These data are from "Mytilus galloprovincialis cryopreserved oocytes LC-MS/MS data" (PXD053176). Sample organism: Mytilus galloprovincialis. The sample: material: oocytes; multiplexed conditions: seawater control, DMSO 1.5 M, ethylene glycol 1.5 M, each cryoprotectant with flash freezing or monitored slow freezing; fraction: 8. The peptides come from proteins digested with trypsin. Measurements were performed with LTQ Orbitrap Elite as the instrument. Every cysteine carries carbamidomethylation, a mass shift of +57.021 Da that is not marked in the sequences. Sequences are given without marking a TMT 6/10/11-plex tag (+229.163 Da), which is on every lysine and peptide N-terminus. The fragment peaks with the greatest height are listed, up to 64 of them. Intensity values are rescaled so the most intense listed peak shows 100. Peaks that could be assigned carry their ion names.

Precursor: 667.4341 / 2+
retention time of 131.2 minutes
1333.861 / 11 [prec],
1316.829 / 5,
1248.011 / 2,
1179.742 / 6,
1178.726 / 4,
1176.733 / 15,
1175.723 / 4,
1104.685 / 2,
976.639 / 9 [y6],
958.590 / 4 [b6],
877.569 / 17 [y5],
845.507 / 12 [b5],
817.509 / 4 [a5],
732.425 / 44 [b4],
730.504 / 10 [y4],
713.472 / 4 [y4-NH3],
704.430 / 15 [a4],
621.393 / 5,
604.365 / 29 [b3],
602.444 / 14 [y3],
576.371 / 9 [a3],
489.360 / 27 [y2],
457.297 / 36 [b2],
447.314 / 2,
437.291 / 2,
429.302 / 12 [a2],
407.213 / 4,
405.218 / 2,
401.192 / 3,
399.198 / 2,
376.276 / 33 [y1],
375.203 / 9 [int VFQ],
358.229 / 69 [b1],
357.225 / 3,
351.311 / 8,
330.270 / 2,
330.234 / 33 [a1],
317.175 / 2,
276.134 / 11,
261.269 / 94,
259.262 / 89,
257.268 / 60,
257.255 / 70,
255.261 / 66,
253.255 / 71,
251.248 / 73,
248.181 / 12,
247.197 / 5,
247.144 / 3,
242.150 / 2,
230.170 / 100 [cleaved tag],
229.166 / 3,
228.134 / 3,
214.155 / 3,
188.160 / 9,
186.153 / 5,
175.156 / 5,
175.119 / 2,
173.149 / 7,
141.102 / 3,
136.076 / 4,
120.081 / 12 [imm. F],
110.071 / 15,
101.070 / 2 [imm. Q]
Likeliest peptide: QVFQILK
Posterior probability: 0.99
PTMs: only the fixed ones; Chemical formula: C58[13C]8H110N12[15N]2O14; Calculated monoisotopic mass: 1332.8535 Da; Share of listed intensity explained: 43%; Bond coverage: 6 of 6; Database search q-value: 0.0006; Protein match: Inositol 1,4,5-trisphosphate receptor (MGAL_10B034685, A0A8B6FUU9); Residues: 449-455; Precursor neutral mass: 1332.854 Da; Residues whose order the peaks leave open: none